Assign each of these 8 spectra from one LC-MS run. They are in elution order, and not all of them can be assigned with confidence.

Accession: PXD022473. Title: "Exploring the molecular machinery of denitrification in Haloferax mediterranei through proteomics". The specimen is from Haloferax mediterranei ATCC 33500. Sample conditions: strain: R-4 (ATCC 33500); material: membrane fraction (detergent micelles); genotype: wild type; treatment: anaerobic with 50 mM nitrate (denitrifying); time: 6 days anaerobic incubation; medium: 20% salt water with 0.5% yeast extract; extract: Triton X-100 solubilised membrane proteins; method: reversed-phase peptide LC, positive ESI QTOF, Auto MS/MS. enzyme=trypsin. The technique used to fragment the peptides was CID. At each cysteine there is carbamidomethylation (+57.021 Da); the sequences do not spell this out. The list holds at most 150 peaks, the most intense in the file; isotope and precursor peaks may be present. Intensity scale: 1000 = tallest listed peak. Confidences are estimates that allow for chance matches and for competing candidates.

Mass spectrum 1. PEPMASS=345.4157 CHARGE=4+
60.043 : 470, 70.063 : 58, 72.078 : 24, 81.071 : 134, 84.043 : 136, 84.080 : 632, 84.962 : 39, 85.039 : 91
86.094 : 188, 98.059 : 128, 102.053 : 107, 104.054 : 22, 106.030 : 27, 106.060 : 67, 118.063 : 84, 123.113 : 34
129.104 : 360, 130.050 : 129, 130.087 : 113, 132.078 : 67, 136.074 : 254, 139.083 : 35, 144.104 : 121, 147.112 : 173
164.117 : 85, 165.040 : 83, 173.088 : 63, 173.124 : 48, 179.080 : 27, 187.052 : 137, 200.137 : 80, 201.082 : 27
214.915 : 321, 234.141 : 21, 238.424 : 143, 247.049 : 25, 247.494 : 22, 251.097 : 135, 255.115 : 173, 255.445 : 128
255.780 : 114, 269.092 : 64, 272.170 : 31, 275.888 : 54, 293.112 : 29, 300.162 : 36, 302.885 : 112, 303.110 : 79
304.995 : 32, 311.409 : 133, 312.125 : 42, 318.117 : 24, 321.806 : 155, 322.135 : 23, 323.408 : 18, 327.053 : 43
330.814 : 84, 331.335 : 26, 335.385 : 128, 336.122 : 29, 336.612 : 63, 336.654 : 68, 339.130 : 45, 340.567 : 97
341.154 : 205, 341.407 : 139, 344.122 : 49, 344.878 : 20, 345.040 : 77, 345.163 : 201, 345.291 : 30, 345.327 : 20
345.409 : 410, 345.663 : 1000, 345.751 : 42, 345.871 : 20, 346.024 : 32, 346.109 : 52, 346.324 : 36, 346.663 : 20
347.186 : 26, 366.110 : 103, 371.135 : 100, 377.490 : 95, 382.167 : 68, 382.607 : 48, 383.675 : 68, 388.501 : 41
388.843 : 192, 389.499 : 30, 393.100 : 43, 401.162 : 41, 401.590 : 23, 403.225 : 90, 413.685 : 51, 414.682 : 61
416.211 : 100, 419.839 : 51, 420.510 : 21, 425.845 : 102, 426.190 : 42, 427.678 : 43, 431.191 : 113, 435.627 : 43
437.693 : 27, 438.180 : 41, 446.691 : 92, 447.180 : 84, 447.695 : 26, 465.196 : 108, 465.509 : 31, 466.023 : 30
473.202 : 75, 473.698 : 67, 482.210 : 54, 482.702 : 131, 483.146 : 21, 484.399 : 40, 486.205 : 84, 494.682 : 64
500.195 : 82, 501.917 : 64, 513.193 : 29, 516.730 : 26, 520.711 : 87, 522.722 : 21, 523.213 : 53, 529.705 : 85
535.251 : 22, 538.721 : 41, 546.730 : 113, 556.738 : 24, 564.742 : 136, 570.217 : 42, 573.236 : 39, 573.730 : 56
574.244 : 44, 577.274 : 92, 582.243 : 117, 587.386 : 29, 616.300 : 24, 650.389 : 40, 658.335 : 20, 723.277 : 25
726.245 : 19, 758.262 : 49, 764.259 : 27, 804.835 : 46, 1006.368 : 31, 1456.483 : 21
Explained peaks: none
Matches: unassigned

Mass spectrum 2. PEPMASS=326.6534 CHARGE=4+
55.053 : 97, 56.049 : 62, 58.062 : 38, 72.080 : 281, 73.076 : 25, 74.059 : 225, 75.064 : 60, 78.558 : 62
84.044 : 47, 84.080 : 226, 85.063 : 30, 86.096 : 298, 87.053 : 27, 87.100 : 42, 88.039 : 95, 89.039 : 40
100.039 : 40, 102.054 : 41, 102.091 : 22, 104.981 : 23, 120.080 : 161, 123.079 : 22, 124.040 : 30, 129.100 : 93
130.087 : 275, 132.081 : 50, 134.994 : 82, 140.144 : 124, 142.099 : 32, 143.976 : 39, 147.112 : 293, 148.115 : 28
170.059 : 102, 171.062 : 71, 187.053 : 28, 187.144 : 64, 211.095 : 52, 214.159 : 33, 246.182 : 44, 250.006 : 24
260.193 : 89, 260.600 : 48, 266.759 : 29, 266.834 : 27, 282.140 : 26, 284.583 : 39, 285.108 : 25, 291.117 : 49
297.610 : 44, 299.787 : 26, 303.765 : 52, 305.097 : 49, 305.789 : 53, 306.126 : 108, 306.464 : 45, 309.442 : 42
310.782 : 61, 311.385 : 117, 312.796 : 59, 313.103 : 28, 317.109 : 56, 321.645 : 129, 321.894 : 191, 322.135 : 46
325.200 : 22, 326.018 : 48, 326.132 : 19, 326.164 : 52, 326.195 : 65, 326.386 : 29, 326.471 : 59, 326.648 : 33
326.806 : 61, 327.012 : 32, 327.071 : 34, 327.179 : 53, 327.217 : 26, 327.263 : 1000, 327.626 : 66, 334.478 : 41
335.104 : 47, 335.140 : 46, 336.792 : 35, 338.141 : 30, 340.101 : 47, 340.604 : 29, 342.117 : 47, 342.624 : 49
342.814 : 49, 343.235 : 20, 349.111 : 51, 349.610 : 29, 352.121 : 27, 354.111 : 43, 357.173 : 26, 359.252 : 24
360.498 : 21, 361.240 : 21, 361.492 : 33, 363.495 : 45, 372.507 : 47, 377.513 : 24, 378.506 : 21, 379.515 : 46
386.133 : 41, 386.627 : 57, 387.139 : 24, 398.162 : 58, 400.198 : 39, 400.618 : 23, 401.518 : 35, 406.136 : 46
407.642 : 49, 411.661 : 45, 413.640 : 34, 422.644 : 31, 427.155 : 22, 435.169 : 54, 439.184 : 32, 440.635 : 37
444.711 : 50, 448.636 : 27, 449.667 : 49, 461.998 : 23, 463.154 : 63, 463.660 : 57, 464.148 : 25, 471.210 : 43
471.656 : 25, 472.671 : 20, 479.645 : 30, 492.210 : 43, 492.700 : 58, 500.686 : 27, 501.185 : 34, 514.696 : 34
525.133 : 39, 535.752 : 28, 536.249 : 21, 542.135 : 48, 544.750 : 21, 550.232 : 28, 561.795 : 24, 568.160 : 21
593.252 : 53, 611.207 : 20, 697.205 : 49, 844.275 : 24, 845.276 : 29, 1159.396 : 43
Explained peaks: none
Matches: no confident match

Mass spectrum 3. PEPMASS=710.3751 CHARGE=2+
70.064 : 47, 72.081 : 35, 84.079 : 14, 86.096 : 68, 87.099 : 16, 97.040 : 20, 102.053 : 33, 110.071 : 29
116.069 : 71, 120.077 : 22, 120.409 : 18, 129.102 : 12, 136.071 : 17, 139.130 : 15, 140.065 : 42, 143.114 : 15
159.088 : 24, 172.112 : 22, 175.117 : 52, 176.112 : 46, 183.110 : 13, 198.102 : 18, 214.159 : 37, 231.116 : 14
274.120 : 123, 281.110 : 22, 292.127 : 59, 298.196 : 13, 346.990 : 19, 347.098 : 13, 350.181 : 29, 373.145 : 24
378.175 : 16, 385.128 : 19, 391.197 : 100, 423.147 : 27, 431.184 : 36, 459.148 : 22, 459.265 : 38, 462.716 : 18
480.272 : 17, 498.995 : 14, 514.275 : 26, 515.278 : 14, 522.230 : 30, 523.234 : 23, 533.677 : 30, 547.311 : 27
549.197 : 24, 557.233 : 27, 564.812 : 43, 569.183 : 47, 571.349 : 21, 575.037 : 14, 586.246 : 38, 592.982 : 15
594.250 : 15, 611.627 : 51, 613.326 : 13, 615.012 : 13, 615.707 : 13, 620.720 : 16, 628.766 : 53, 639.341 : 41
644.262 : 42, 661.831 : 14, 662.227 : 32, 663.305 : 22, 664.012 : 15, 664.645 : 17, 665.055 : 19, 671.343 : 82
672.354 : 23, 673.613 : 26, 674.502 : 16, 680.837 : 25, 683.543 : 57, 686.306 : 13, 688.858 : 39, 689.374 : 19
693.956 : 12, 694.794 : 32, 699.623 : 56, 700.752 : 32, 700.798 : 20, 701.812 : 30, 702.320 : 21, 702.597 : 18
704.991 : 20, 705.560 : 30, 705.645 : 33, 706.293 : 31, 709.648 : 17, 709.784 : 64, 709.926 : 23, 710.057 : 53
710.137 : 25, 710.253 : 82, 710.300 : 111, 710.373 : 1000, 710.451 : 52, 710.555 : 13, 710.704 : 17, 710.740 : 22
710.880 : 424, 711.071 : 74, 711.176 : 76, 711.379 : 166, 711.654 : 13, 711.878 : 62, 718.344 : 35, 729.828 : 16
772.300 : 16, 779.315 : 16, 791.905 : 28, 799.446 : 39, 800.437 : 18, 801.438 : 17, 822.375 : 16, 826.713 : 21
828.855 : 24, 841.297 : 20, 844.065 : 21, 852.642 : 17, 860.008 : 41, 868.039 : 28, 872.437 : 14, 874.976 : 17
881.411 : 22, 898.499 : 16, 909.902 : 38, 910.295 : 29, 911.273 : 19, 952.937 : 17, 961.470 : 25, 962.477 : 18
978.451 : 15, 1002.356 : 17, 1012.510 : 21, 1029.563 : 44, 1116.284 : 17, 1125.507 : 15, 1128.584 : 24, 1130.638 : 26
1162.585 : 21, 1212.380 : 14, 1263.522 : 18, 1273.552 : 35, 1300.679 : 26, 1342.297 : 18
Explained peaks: 175.117 [y1 +R], 459.265 [y4 +GVQ], 671.343 [y6 +PD], 799.446 [y7 +K], 898.499 [y8 +V], 1029.563 [y9 +M], 564.812 [y10(2+) +V], 292.127 [b2 +(carb)-TF], 391.197 [b3 +V], 522.230 [b4 +M], 961.470 [b8], 1012.510 [y9-17], 274.120 [b2-18], 710.373 [precursor(2+)], 70.064 [Imm-P], 72.081 [Imm-V], 84.079 [Imm-K-17], 962.477 [b8 M+1]
Matches:
#1 (carb)-TFVMVKPDGVQR, probability 0.85

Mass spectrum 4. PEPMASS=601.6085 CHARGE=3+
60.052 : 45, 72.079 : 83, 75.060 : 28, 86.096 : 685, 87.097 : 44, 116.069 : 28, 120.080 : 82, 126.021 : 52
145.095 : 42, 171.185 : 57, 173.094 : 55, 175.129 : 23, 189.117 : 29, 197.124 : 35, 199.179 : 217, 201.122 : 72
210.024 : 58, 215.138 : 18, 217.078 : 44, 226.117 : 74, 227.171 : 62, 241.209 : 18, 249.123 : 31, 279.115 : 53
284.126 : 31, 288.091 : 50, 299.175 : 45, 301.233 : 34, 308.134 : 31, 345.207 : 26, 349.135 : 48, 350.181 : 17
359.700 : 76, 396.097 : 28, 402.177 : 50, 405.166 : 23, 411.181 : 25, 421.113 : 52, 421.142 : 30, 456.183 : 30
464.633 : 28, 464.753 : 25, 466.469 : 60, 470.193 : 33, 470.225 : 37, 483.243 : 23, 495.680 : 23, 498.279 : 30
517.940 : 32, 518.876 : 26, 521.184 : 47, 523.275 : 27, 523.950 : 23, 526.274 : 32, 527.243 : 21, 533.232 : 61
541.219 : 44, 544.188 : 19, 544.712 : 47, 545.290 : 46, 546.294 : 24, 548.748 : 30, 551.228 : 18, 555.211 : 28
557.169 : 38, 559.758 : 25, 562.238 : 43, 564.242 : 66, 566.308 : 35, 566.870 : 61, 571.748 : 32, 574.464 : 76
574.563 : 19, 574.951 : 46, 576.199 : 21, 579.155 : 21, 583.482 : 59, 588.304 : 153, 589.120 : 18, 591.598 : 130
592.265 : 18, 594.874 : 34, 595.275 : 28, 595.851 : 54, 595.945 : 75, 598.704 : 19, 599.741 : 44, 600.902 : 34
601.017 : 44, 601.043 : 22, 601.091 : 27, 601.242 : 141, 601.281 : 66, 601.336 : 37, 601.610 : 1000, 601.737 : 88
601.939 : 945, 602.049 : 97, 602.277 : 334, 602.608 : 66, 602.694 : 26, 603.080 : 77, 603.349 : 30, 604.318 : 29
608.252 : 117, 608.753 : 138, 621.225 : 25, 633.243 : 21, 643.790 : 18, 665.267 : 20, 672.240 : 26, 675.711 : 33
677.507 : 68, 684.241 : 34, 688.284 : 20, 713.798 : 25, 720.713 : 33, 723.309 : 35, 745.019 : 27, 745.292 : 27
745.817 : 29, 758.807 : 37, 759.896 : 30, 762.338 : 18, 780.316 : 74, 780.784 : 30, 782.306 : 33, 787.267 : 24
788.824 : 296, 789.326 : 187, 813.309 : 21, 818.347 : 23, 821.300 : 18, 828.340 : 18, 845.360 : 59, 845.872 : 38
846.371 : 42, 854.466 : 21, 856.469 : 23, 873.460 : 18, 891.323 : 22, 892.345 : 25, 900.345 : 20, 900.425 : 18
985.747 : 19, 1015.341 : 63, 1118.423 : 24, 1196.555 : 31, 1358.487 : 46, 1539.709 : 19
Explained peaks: none
Matches: unidentified

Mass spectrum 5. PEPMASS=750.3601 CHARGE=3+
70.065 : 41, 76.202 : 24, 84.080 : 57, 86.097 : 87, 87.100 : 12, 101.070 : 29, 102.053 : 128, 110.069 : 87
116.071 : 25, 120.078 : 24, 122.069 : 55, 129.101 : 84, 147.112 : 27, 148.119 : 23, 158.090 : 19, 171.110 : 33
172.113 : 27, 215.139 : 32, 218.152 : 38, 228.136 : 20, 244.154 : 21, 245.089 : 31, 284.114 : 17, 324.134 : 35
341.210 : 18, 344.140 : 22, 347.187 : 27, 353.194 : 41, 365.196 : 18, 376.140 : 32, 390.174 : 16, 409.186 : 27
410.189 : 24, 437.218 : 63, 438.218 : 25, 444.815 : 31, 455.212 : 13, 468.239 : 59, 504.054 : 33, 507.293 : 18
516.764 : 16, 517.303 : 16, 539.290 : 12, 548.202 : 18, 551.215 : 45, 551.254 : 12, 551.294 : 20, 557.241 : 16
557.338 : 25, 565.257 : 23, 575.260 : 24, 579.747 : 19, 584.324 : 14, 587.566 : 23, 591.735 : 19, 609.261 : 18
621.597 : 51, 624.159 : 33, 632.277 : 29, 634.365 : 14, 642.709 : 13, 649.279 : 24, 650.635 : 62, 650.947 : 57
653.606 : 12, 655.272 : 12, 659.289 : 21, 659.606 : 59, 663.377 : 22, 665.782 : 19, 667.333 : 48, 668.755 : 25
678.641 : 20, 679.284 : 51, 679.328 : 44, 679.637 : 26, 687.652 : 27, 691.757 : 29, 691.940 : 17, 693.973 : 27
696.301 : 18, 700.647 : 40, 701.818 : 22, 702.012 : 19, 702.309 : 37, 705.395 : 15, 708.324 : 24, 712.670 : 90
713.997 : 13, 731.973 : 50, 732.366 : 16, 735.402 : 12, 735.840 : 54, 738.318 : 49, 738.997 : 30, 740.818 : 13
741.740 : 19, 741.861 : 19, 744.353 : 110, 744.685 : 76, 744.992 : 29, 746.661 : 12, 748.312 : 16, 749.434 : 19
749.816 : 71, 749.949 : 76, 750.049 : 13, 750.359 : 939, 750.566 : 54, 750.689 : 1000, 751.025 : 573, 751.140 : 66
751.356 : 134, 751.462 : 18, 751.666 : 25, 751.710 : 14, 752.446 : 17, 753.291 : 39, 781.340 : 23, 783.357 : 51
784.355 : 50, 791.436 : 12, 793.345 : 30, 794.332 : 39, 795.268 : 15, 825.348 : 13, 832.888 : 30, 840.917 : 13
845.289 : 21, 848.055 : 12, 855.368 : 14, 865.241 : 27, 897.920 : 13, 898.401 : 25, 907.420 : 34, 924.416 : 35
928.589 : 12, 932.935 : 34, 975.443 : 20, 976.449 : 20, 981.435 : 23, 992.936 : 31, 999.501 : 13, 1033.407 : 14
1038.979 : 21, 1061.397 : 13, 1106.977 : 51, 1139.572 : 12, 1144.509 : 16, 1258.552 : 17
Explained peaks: 147.112 [y1 +K], 218.152 [y2 +A], 663.377 [y6], 791.436 [y7 +Q], 565.257 [y10(2+) +GNE(k)], 1258.552 [y11 +E], 735.840 [y13(2+) +VL], 975.443 [y17(2+)], 171.110 [b2 +LG], 437.218 [b4 +EH], 551.254 [b5 +N], 129.101 [y1-18], 840.917 [y15-18(2+)], 897.920 [y16-18(2+)], 898.401 [y16-17(2+)], 744.353 [precursor-18(3+)], 750.359 [precursor(3+)], 84.080 [Imm-K-17], 86.097 [Imm-L/I], 101.070 [Imm-Q], 110.069 [Imm-H], 120.078 [Imm-F], 87.100 [Imm-L/I M+1], 438.218 [b4 M+1], 744.685 [precursor-18(3+) M+1], 750.689 [precursor(3+) M+1], 751.025 [precursor(3+) M+2], 751.356 [precursor(3+) M+3]
Matches:
#1 LGEHNIDVLEGNEQFINAAK + a potassium ion in place of a proton (+37.956 Da) (site open), probability 0.25

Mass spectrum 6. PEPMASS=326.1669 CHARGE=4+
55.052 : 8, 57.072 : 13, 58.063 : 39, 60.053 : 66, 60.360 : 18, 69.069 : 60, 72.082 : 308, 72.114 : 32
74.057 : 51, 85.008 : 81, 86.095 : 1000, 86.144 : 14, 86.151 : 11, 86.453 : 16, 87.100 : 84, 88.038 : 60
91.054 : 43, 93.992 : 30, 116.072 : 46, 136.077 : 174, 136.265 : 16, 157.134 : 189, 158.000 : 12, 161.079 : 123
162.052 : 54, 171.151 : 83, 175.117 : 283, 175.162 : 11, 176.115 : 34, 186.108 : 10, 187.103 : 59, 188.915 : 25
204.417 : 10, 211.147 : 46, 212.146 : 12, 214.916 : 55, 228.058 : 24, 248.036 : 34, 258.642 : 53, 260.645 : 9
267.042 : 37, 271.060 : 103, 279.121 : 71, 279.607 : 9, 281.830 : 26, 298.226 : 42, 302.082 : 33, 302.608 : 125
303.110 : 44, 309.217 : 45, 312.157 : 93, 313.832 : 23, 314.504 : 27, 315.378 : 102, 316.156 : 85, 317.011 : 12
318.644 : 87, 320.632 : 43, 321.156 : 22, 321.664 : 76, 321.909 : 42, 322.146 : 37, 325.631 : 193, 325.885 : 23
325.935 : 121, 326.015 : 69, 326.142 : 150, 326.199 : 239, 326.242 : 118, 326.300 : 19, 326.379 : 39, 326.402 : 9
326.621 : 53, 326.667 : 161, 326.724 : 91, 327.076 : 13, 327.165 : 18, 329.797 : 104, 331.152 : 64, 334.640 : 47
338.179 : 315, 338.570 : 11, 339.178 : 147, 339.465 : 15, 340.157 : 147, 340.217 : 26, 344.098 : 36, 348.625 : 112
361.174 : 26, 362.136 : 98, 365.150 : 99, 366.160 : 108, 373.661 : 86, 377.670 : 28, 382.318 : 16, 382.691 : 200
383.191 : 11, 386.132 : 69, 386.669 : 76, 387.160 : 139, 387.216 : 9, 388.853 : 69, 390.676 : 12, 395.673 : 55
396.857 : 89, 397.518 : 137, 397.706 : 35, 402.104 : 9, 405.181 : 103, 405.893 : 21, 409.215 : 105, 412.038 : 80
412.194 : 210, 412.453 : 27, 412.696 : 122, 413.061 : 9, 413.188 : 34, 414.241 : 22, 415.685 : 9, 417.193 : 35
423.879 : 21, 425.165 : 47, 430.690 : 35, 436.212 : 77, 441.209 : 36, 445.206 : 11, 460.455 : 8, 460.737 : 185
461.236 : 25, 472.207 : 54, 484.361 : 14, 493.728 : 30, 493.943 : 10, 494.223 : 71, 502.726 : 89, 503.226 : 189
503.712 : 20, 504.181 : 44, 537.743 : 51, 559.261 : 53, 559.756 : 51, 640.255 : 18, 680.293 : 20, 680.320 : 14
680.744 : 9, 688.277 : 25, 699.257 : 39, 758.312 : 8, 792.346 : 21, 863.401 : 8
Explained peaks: 175.117 [y1 +R], 338.179 [y2 +Y], 395.673 [y6(2+)], 445.206 [y7(2+) +V], 502.726 [y8(2+) +D], 559.261 [y9(2+) +L], 863.401 [b8], 321.156 [y2-17], 161.079 [y2-17(2+)], 386.669 [y6-18(2+)], 387.160 [y6-17(2+)], 157.134 [a2], 321.664 [precursor-18(4+)], 321.909 [precursor-17(4+)], 72.082 [Imm-V], 86.095 [Imm-L/I], 88.038 [Imm-D], 136.077 [Imm-Y]
Matches:
#1 LALDVEIATYR and a calcium ion in place of two protons (+37.947 Da), position not fixed by the fragments, probability 0.90

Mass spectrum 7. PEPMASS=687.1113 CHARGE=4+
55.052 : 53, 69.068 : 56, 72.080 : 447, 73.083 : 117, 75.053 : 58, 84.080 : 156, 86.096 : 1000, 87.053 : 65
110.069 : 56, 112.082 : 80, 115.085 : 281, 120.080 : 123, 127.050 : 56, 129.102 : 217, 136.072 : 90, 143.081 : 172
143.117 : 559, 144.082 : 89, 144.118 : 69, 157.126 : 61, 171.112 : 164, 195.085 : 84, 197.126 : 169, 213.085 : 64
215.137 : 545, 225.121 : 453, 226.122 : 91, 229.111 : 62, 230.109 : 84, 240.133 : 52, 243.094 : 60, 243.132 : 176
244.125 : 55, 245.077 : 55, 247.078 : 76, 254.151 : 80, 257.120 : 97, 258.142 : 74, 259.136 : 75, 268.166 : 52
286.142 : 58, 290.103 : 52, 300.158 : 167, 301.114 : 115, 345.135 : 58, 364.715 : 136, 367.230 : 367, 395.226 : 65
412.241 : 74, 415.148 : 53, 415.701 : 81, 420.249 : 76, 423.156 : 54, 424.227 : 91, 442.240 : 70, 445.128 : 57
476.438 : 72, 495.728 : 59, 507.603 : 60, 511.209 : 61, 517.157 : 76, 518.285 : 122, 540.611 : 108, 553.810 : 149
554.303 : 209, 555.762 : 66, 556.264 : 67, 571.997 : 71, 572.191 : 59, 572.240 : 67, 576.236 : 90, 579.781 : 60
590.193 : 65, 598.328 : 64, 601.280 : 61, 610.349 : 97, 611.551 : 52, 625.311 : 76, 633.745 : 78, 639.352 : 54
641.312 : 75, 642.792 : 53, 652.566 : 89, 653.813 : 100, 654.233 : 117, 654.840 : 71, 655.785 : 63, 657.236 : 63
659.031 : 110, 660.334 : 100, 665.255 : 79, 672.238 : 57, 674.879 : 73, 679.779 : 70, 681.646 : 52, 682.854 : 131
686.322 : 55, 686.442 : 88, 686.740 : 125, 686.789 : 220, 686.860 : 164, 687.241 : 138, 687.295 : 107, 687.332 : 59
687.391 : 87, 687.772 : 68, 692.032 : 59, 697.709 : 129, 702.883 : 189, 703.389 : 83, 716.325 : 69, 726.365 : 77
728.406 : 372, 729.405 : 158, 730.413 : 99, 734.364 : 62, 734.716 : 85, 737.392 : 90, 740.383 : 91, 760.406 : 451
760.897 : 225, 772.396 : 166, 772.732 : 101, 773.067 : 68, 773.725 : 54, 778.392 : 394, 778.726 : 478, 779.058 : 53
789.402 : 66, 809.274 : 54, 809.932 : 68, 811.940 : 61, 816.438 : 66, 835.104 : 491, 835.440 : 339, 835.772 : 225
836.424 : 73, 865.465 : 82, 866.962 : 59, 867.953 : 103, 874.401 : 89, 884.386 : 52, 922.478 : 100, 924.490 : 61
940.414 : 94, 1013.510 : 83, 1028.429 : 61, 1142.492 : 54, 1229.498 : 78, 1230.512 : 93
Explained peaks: 728.406 [y8], 865.465 [y9 +H], 922.478 [y10 +G], 518.285 [y11(2+) +L], 553.810 [y12(2+) +A], 610.349 [y13(2+) +I], 702.883 [y16(2+) +GGA], 760.406 [y17(2+) +N(deam)], 809.932 [y18(2+) +V], 866.962 [y19(2+) +N], 778.392 [y24(3+)], 835.104 [y26(3+) +GI], 243.132 [b2 +EL], 300.158 [b3 +G], 1013.510 [b9], 424.227 [y9-18(2+)], 225.121 [b2-18], 395.226 [b4-18], 555.762 [b10-17(2+)], 215.137 [a2], 682.854 [precursor-17(4+)], 143.117 [int. LG-28], 171.112 [int. LG], 195.085 [int. GH], 245.077 [int. DE], 268.166 [int. PLG], 301.114 [int. N(deam)GGA], 72.080 [Imm-V], 84.080 [Imm-K-17], 86.096 [Imm-L/I], 110.069 [Imm-H], 144.118 [int. LG-28 M+1], 226.122 [b2-18 M+1], 556.264 [b10-17(2+) M+1], 703.389 [y16(2+) M+1], 729.405 [y8 M+1], 730.413 [y8 M+2], 778.726 [y24(3+) M+1], 779.058 [y24(3+) M+2], 835.440 [y26(3+) M+1], 835.772 [y26(3+) M+2]
Matches:
#1 ELGIDEDKLNVN(deam)GGAIALGHPLGASGAR, probability 0.90

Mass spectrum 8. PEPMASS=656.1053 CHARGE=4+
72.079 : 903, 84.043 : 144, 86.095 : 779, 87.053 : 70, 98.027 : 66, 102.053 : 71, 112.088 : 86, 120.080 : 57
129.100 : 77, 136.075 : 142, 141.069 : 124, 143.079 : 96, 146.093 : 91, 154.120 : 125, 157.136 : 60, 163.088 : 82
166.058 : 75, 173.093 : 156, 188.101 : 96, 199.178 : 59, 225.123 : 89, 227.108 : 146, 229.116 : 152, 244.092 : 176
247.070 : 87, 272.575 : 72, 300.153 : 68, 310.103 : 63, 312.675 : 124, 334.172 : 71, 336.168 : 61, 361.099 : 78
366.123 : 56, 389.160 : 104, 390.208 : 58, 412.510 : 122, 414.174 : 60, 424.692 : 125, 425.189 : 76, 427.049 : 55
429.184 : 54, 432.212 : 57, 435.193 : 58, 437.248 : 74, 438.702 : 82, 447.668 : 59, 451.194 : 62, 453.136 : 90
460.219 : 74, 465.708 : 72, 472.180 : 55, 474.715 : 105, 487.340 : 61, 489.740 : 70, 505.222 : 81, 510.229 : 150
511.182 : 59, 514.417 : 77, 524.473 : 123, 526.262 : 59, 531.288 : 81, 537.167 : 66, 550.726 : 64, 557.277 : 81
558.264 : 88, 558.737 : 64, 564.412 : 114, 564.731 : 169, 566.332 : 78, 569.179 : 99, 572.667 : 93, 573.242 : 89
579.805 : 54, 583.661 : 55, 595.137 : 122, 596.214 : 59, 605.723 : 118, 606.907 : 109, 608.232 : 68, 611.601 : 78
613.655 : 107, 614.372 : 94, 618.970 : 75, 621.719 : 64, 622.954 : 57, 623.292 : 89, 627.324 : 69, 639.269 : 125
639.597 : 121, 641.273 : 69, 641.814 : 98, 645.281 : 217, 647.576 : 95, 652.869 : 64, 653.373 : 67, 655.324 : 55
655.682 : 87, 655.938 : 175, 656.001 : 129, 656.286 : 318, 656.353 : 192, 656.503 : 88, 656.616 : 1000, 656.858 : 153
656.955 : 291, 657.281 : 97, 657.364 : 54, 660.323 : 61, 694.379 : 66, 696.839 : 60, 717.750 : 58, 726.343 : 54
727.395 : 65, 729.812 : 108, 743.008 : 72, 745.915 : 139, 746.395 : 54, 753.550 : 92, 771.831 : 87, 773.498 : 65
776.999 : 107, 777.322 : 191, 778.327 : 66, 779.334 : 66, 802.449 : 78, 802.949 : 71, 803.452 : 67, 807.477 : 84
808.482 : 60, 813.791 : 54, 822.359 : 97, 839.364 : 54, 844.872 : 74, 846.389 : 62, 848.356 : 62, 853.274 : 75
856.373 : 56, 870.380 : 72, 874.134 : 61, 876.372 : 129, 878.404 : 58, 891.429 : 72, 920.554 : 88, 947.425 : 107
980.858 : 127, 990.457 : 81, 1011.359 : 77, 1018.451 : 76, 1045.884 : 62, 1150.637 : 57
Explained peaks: 227.108 [y2 +AH], 437.248 [y4 +PL], 694.379 [y6 +EK], 807.477 [y7 +L], 920.554 [y8 +L], 652.869 [y12(2+)], 745.915 [y14(2+) +DA], 802.449 [y15(2+) +L], 414.174 [b3 +FHE], 777.322 [b6 +EYA], 389.160 [b6(2+)], 876.372 [b7 +V], 438.702 [b7(2+)], 947.425 [b8 +A], 1018.451 [b9 +A], 557.277 [b10-18(2+)], 990.457 [a9], 244.092 [int. DAG], 300.153 [int. ALD], 334.172 [int. YAV], 72.079 [Imm-V], 84.043 [Imm-E-18], 86.095 [Imm-L/I], 120.080 [Imm-F], 136.075 [Imm-Y], 653.373 [y12(2+) M+1], 778.327 [b6 M+1], 779.334 [b6 M+2], 802.949 [y15(2+) M+1], 803.452 [y15(2+) M+2], 808.482 [y7 M+1]
Matches:
#1 FHEEYAVAALDAGLDVLLEKPLAH, probability 0.70